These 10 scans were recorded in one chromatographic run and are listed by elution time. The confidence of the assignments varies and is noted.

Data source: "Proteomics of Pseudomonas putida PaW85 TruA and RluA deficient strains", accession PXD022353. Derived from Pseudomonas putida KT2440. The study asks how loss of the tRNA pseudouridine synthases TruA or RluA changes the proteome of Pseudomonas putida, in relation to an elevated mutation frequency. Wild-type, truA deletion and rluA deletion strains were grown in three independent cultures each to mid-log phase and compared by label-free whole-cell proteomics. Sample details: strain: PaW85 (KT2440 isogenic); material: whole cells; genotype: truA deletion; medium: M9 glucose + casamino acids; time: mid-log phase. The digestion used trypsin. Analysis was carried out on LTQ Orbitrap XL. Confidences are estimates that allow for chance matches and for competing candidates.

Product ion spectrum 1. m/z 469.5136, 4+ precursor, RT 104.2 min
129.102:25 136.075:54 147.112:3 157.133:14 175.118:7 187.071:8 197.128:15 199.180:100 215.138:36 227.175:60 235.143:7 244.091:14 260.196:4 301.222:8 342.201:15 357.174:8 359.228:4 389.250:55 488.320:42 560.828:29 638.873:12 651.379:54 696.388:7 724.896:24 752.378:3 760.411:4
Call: EIIAGN(deam)GVGPNKDHVLLK (0.90)
Peak annotations: 147.112: y1 | 260.196: y2 | 560.828: y10²⁺ | 638.873: y12²⁺ | 696.388: y13²⁺ | 724.896: y14²⁺ | 760.411: y15²⁺ | 129.102: y1-H2O | 215.138: a2

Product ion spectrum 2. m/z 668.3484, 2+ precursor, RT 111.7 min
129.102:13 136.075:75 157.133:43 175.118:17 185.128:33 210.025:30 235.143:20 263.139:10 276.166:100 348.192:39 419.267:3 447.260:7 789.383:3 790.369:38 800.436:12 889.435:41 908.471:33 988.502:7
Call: LAYVVGDNIN(deam)TR (0.90); else LAYVVGDN(deam)INTR (0.05)
The doubt is over which residue is modified.
Peak annotations (top candidate): 175.118: y1 | 276.166: y2 | 790.369: y7 | 889.435: y8 | 988.502: y9 | 185.128: b2 | 348.192: b3 | 447.260: b4 | 157.133: a2 | 419.267: a4 | 235.143: int(YV-CO) | 263.139: int(YV) | 136.075: immonium Y

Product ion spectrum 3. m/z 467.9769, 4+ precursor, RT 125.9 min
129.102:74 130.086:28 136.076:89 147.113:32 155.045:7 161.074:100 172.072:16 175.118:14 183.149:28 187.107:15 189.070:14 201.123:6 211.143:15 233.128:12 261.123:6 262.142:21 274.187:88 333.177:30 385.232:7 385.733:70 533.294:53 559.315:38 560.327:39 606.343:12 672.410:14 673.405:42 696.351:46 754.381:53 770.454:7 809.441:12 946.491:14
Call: GMGNGDNFKHLYSLADK via the M+2 peak (0.98)
Peak annotations: 147.113: y1 | 262.142: y2 | 333.177: y3 | 533.294: y5 | 696.351: y6 | 809.441: y7 | 946.491: y8 | 754.381: y13²⁺ | 189.070: b2 | 129.102: y1-H2O | 130.086: y1-NH3 | 161.074: a2 | 172.072: int(GN) | 201.123: int(SL) | 136.076: immonium Y

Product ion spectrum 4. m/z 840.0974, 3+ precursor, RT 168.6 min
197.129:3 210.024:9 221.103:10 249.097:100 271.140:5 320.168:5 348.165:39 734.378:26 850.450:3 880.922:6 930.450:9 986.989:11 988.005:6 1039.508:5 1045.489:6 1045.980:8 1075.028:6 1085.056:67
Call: no reliable match

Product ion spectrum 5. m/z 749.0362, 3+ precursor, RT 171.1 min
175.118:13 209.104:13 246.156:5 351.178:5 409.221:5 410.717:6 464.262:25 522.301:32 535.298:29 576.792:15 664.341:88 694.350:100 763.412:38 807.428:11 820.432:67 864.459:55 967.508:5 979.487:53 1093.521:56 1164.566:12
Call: HAAALAEVGFNANN(deam)GIGDLYAR (0.98)
Peak annotations: 175.118: y1 | 246.156: y2 | 409.221: y3 | 522.301: y4 | 694.350: y6 | 807.428: y7 | 864.459: y8 | 979.487: y9 | 1093.521: y10 | 1164.566: y11 | 209.104: b2 | 351.178: b4 | 464.262: b5 | 535.298: b6 | 664.341: b7 | 763.412: b8 | 820.432: b9 | 410.717: b9²⁺ | 967.508: b10 | 576.792: b12²⁺

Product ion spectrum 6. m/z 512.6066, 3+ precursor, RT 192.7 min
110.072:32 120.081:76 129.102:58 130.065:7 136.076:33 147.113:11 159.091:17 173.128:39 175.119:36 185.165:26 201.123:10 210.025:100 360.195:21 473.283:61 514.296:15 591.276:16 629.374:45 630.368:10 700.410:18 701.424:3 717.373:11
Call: YQADLPFAGVLANR via the M+1 peak (0.90)
Peak annotations: 175.119: y1 | 360.195: y3 | 473.283: y4 | 629.374: y6 | 700.410: y7 | 591.276: b5 | 120.081: immonium F | 136.076: immonium Y

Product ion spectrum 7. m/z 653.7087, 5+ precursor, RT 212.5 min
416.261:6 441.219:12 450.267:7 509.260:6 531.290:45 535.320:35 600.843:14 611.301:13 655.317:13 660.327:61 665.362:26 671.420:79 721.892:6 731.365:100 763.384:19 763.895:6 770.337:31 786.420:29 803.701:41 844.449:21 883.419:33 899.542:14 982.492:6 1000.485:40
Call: NGSGNYGYNAATGEYGDMIEMGILDPAKVTR (0.30); else QGSGNYGYNAASGEYGDMIEMGILDPAKVTR (0.15); else QGSGNFGYNAATGEYGDMIEMGILDPAKVTR via the M+2 peak (0.10)
More than one peptide fits the precursor and some of the fragments.
Peak annotations (top candidate): 671.420: y6 | 899.542: y8 | 450.267: y8²⁺ | 535.320: y10²⁺ | 600.843: y11²⁺ | 665.362: y12²⁺ | 721.892: y13²⁺

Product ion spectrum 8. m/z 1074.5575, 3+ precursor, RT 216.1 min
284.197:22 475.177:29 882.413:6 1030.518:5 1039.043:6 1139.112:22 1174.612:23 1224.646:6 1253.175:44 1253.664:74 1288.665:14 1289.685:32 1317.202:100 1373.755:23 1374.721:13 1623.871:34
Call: SDSNALGAGTASLLAAAAPWQPGRGDINLGNVR via the M+1 peak (0.55)
Peak annotations: 1224.646: y24²⁺ | 1253.175: y25²⁺ | 1288.665: y26²⁺ | 1317.202: y27²⁺ | 1373.755: y28²⁺ | 475.177: b5

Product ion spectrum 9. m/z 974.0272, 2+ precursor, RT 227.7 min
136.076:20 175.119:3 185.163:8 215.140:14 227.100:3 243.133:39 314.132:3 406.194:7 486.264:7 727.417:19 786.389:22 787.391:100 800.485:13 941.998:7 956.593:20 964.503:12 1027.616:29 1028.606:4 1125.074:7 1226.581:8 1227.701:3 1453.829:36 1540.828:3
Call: IEYSPESLAGVGQLLEIK via the M+1 peak (0.90)
Peak annotations: 800.485: y7 | 956.593: y9 | 1027.616: y10 | 1453.829: y14 | 727.417: y14²⁺ | 1540.828: y15 | 243.133: b2 | 406.194: b3 | 215.140: a2 | 964.503: precursor-H2O²⁺ | 227.100: int(PE) | 314.132: int(SPE) | 136.076: immonium Y

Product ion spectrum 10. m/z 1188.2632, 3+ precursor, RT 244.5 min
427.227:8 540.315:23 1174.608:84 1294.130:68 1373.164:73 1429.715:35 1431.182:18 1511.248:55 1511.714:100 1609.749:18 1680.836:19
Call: LAQNLYISAPSMAQHAALAC(cam)FQPEALAIFEER via the M+2 peak (0.90)
Peak annotations: 1174.608: y10 | 1609.749: y13 | 1680.836: y14 | 1294.130: y23²⁺ | 1373.164: y25²⁺ | 1429.715: y26²⁺ | 1511.248: y27²⁺ | 427.227: b4 | 540.315: b5